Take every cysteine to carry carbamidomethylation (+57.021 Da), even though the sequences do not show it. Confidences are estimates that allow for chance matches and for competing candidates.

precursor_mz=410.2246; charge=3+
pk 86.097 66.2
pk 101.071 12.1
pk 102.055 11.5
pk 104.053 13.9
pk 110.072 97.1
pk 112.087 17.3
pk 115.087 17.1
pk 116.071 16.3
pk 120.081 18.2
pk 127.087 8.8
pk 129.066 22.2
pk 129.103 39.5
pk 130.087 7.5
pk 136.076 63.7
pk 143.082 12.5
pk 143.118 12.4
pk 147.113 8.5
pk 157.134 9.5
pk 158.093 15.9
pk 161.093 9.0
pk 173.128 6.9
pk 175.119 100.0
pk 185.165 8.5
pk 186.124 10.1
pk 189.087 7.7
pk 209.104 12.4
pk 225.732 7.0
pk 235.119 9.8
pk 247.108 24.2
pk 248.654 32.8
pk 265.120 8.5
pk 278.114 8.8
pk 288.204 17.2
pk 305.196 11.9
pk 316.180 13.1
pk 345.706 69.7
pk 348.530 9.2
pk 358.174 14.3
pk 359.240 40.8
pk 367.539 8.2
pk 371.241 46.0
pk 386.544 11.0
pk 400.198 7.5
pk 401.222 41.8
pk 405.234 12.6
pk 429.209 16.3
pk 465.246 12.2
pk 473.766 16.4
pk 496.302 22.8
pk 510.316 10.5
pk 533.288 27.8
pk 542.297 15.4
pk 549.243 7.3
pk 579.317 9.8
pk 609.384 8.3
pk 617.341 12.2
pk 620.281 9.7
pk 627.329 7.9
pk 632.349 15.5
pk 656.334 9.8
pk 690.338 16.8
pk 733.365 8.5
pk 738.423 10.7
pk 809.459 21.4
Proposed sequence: AGGPHAEIHALR (0.99)
Formula: C53H85N19O15 | Monoisotopic mass: 1227.6473 Da | Precursor error: +3.8 ppm | Matched intensity: 48% | Taxon: Streptomyces peucetius | Measured neutral mass: 1227.652 Da | Order not shown by the fragments: none
Interpreted peaks: imm L/I 86.097, a2 101.071, imm E 102.055, imm H 110.072, imm R-NH3 112.087, b2 129.066, a3 158.093, y1 175.119, int(HA) 209.104, int(PH) 235.119, y4²⁺ 248.654, y2 288.204, y5²⁺ 305.196, y9³⁺ 348.530, y3 359.240, y10³⁺ 367.539, y11³⁺ 386.544, y7²⁺ 405.234, y8²⁺ 473.766, y4 496.302, y11²⁺ 579.317, y5 609.384, b7 620.281, b8 733.365, y6 738.423, y7 809.459

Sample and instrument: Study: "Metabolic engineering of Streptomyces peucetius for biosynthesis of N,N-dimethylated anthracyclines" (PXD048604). Sample organism: Streptomyces peucetius subsp. caesius. Protease: trypsin. Note that the data were acquired on Q Exactive HF with HCD fragmentation.